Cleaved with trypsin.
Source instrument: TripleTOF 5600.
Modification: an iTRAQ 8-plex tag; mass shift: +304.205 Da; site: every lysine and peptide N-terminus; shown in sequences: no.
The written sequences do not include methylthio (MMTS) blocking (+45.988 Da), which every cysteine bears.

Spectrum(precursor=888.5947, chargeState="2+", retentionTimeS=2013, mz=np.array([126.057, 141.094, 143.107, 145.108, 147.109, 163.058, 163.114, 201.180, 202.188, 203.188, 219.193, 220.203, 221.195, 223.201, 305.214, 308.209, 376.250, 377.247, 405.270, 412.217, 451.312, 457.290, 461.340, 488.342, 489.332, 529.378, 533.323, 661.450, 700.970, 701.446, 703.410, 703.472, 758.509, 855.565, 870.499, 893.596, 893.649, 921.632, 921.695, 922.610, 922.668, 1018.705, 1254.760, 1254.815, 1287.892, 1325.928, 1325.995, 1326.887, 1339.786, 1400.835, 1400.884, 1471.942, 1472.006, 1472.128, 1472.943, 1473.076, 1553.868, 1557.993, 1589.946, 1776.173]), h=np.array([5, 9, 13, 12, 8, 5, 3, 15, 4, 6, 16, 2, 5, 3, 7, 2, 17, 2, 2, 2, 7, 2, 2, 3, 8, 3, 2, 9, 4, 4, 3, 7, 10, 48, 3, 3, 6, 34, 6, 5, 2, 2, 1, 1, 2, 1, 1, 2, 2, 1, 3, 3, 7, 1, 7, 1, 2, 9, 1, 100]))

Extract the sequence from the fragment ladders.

The neutral mass is 1775.175 Da for the 2+ precursor at m/z 888.5947.

The y series goes from the C-terminus, and its starting value is water plus a proton (19.018):
y1 451.312: +432.294 = K(+304.21)
y3 661.450: +210.138 = a gap that may be L/I + P (this step gives no order)
y4 758.509: +97.059 = P
y5 855.565: +97.056 = P
From the last y ion to the whole peptide (MH+): 920.62 = a gap, left open

b series (read from the N-terminus; start 1.007, a proton):
b1 376.250: +375.243 = A with the terminal +304.21
b2 489.332: +113.082 = L/I
b3 921.632: +432.300 = K(+304.21)

Together the steps give ALKPP[gap 210.138]K, with each open stretch written as its mass. L stands for leucine or isoleucine, which have the same mass.

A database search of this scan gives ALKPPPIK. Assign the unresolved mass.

210.138: PI, 210.137 by calculation
Whole peptide: calculated 1775.180 Da, measured 1775.175.

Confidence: almost certain, 98%
Marked peaks: 1776.173 prec; 855.565 y5; 921.632 b3; 376.250 b1; 758.509 y4; 661.450 y3; 489.332 b2; 451.312 y1; 305.214 intact tag; 893.649 a3; 700.970 y7 2+; 461.340 a2; 1018.705 b4